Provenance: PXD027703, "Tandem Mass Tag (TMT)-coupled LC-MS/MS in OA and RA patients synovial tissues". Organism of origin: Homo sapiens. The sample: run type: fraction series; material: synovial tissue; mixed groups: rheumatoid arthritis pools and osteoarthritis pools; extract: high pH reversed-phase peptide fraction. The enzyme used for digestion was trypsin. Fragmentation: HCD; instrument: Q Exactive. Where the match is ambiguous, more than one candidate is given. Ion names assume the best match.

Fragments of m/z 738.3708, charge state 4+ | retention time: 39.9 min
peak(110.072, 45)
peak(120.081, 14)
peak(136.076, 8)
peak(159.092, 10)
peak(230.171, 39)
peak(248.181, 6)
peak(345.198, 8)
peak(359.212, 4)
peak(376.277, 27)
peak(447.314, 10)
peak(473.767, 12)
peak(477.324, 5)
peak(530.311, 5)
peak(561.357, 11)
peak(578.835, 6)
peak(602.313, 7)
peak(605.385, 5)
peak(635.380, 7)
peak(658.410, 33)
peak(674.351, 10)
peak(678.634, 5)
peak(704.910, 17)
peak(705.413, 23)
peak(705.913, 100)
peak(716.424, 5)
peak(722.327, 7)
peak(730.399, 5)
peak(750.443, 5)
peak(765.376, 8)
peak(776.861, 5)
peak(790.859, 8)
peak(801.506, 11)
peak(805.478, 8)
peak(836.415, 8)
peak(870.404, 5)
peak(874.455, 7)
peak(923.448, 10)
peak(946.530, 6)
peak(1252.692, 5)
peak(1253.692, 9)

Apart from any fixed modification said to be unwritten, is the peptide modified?
Yes, namely a TMT 6/10/11-plex tag on the N-terminus and a TMT 6/10/11-plex tag on K21.

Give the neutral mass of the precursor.
M = (m/z − 1.00728) × 4 = 2949.454 Da.

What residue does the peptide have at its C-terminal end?
Lysine, symbol K.

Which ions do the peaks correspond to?
110.072 = Imm-H | 120.081 = Imm-F | 136.076 = Imm-Y | 159.092 = Imm-W | 230.171 = cleaved tag | 359.212 = b1 | 376.277 = y1 | 447.314 = y2 | 561.357 = y3 | 602.313 = b3 | 658.410 = y4 | 722.327 = b11^2 | 765.376 = b4 | 790.859 = b12^2 | 805.478 = y5 | 836.415 = b5 | 923.448 = b6

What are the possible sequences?
(tmt)-EWGYASHNGPDHWHELFPNAK(tmt) [0.99]

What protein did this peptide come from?
Carbonic anhydrase 3 (CA3, P07451), residues 4 to 24.

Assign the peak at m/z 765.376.
The m/z 765.376 peak is b4, meaning the first 4 residues (EWGY), charge 1+.